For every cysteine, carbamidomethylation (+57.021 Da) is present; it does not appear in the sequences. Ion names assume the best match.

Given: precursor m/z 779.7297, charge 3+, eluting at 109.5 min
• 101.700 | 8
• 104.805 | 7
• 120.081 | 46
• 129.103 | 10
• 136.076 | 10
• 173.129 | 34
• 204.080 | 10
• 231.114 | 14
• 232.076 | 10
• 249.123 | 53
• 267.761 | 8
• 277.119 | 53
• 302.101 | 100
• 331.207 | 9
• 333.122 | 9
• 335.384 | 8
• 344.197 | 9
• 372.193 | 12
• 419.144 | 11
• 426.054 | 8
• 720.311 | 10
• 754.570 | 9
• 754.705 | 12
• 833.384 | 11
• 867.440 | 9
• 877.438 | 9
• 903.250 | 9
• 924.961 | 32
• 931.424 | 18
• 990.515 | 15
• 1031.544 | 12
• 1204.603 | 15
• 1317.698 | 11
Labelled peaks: 877.44 (y8), 990.52 (y9 +L), 1204.60 (y11 +DV), 1317.70 (y12 +L), 867.44 (y16++), 924.96 (y17++ +D), 277.12 (b2 +EF), 129.10 (y1-H2O), 372.19 (b3-H2O), 249.12 (a2), 120.08 (immonium F)
Plausible peptides:
#1 EFLVDSTDILDVLNDNTGTKK | 90%
Theoretical neutral mass: 2336.1747 Da
Matched intensity: 44%
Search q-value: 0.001

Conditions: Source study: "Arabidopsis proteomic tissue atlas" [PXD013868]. The material is from Arabidopsis thaliana. Sample details: strain: Columbia-0; genotype: wild type. The digest was prepared with trypsin. Instrument used: Q Exactive HF. Fragmentation used: HCD.